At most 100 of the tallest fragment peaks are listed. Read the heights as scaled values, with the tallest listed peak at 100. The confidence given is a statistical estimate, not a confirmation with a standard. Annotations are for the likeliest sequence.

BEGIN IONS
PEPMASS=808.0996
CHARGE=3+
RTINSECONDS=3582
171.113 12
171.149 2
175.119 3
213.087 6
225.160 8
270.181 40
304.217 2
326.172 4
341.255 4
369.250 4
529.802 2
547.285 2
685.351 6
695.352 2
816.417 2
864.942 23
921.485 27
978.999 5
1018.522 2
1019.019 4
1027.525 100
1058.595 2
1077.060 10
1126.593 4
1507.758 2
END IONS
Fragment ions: 175.119 [y(1) +R] | 547.285 [y(5)] | 1058.595 [y(9)] | 529.802 [y(9)^2+] | 695.352 [y(12)^2+ +ESD] | 816.417 [y(14)^2+ +LE] | 864.942 [y(15)^2+ +P] | 921.485 [y(16)^2+ +L] | 978.999 [y(17)^2+ +D] | 1027.525 [y(18)^2+ +P] | 1077.060 [y(19)^2+ +V] | 1126.593 [y(20)^2+ +V] | 171.113 [b(2) +GL] | 270.181 [b(3) +V] | 369.250 [b(4) +V] | 1018.522 [y(18)-H2O^2+] | 1019.019 [y(18)-NH3^2+] | 341.255 [a(4)] | 213.087 [internal PD] | 326.172 [internal PDL]
Candidate peptides: {"GLVVPDLPLEESDRLLEATAER": "99%"}
Modifications: none; Theoretical neutral mass: 2421.2751 Da; Matched intensity: 93%; Backbone bonds with an ion: 11 of 21; Organism: Synechocystis sp.; Order taken from the database: G1-L2, L9-E10, E11-D13, R14-E17, A18-E21

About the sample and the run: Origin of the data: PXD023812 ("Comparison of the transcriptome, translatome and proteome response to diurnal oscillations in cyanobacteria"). The origin of the sample is Synechocystis sp. PCC 6803 substr. GT-I. Recorded for this sample: strain: PCC 6803 substrain GT-I; material: cells; medium: BG-11; setting: turbidostat photobioreactor, artificial day-night light regime, 7% CO2. Peptides were generated by digestion with trypsin. How were the spectra acquired? On Q Exactive HF, using HCD.